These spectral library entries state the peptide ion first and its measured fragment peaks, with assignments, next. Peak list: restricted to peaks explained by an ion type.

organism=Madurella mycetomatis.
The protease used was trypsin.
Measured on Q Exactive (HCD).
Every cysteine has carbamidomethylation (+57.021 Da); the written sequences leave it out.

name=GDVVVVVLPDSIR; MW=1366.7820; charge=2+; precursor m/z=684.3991
|m/z|Height|Annotation|
|:-:|:-:|:-:|
|158.093|776|y1-NH3|
|171.149|2065|int VV-CO|
|173.056|712|b2|
|173.129|992|int SI-CO|
|175.119|3842|y1|
|183.149|2910|int LP-CO|
|185.093|1977|int PD-CO|
|199.144|3952|int VV|
|201.123|1603|int SI|
|211.144|1618|int LP|
|213.087|5356|int PD|
|244.130|1193|a3|
|272.124|9911|b3|
|288.202|2043|y2|
|298.212|1826|int VVV|
|300.119|1437|int PDS|
|326.170|4040|int LPD|
|343.198|2754|a4|
|371.193|5493|b4|
|375.235|6298|y3|
|413.204|757|int LPDS|
|425.241|1159|int VLPD|
|442.265|1229|a5|
|470.261|3127|b5|
|569.327|760|b6|
|570.287|2666|y5-NH3|
|587.315|6284|y5|
|700.400|4765|y6|
|799.468|7651|y7|
|898.536|9999|y8|
|997.604|6952|y9|
|1096.671|1108|y10|
Chance of being right: 99%

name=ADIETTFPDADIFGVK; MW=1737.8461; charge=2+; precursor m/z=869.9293
|m/z|Height|Annotation|
|:-:|:-:|:-:|
|147.113|2464|y1|
|159.076|853|a2|
|185.092|1308|int PD-CO|
|187.071|2212|b2|
|201.123|2541|int DI-CO|
|213.087|1614|int PD|
|215.140|1017|int IE-CO|
|229.117|1082|int DI|
|243.134|2392|int IE|
|246.181|651|y2|
|272.161|1127|a3|
|284.124|1892|int PDA|
|300.154|3059|b3|
|302.098|1560|int DAD|
|303.203|1997|y3|
|358.162|742|int DIE|
|399.151|9999|int PDAD|
|429.197|1854|b4|
|450.270|5336|y4|
|512.234|1832|b5-H2O|
|563.357|3444|y5|
|613.286|802|b6-H2O|
|659.301|1655|int PDADIF|
|678.380|1008|y6|
|749.421|2363|y7|
|961.501|8891|y9|
|1108.573|1972|y10|
|1209.608|962|y11|
|1310.665|1252|y12|
Chance of being right: 99%